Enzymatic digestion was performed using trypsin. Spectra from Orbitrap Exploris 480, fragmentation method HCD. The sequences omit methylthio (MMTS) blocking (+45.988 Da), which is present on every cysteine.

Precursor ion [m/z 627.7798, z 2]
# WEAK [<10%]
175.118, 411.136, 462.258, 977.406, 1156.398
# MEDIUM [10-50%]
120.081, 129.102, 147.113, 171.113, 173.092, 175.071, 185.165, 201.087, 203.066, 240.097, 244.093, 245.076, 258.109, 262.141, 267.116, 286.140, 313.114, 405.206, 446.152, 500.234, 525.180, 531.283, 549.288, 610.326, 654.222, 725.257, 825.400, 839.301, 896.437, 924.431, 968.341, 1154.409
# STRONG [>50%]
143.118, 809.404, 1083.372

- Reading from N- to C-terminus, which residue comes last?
  Lysine, i.e. K.

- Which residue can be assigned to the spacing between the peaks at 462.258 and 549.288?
  The peaks are 87.030 apart, matching serine (S) with residue mass 87.032.

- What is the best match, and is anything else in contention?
  DSQDPYSSLDK
ID confidence: firm

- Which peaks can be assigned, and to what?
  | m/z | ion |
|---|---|
| 129.102 | y1-H2O |
| 147.113 | y1 |
| 175.071 | a2 |
| 203.066 | b2 |
| 262.141 | y2 |
| 313.114 | b3-H2O |
| 405.206 | y7++ |
| 446.152 | b4 |
| 462.258 | y4 |
| 531.283 | y5-H2O |
| 549.288 | y5 |
| 809.404 | y7 |
| 924.431 | y8 |

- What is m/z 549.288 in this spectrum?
  The ion observed at m/z 549.288 is y5. It represents the last 5 residues (SSLDK), charge 1+.

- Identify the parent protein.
  Tankyrase 1 binding protein 1 (Tnks1bp1, D3ZF26), residues 840 to 850.

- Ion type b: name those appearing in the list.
  b2 and b4.